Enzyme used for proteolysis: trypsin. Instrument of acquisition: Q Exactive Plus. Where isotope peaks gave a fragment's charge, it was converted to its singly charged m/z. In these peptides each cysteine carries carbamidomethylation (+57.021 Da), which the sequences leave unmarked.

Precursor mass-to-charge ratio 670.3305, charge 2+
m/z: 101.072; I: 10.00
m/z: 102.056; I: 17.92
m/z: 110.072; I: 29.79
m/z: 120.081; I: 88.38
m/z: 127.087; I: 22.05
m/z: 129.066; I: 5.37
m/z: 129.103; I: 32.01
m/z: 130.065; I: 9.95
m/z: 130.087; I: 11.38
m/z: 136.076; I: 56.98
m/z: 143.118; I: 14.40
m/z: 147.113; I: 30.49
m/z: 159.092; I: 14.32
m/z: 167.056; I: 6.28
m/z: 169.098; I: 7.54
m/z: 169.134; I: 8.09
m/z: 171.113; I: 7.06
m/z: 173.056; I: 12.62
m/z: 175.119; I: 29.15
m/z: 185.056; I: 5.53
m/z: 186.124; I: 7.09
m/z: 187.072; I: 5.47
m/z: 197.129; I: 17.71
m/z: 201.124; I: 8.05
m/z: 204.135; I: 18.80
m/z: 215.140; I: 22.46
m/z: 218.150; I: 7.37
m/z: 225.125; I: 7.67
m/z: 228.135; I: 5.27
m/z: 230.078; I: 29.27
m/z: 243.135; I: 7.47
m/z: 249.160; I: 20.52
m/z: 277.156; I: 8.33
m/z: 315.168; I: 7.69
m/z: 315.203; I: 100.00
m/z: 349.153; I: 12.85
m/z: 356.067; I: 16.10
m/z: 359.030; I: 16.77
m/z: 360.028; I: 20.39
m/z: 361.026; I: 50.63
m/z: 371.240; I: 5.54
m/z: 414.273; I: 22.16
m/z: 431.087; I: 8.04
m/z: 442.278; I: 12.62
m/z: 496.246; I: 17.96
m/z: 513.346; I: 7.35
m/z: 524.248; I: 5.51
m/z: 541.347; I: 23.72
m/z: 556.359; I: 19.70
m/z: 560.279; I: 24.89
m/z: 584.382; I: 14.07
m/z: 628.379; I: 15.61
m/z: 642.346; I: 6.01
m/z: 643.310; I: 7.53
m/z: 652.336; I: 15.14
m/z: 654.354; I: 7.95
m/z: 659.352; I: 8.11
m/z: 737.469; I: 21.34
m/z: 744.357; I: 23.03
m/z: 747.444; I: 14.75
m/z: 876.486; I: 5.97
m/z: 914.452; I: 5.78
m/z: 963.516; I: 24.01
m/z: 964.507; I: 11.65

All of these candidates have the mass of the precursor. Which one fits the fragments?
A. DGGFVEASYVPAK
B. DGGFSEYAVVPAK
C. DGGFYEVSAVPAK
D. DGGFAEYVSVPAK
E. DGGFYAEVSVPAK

B; DGGFSEYAVVPAK. Matched b and y fragment ions: 7 for A, 11 for B, 7 for C, 7 for D and 7 for E.

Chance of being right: 99%
Assignments: immonium E at 102.056; immonium F at 120.081; y1-H2O at 129.103; y1-NH3 at 130.087; immonium Y at 136.076; y1 at 147.113; b2 at 173.056; y2-NH3 at 201.124; y2 at 218.150; b3 at 230.078; y3 at 315.203; internal GGFS at 349.153; y4 at 414.273; y5 at 513.346; y6 at 584.382; y7 at 747.444; y8 at 876.486; y9 at 963.516